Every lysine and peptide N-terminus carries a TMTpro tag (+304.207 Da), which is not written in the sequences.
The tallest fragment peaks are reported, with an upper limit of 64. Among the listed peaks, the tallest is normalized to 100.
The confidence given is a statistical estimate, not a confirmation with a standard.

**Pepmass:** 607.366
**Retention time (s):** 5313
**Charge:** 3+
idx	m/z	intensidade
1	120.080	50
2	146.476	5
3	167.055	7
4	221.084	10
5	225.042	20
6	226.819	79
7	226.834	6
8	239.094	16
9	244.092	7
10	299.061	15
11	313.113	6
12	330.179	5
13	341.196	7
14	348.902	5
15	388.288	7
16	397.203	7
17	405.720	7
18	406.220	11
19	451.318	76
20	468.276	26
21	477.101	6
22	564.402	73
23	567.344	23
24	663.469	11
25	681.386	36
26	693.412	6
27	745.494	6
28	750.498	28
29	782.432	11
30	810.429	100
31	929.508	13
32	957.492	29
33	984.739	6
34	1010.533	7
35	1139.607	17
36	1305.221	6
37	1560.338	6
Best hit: YVNEFISVLK
Conf.: 0.50
Runners-up: YVNEFISVIK (prob. 0.50)
The I/L forms fit the peaks equally well.
Matched peaks (top candidate):
m/z 451.318: y1
m/z 564.402: y2
m/z 663.469: y3
m/z 750.498: y4
m/z 468.276: b1
m/z 567.344: b2
m/z 681.386: b3
m/z 810.429: b4
m/z 957.492: b5
m/z 1139.607: b7-H2O
m/z 782.432: a4
m/z 244.092: NE internal
m/z 120.080: F immonium

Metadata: The sample analysed here came from Bdellovibrio bacteriovorus HD100. Experimental condition: strain: HD100 and K-12 MG1655; material: cell pellet; genotype: wild type; medium: Ca/HEPES buffer. Proteins were subjected to digestion with trypsin. The instrument was Orbitrap Fusion Lumos.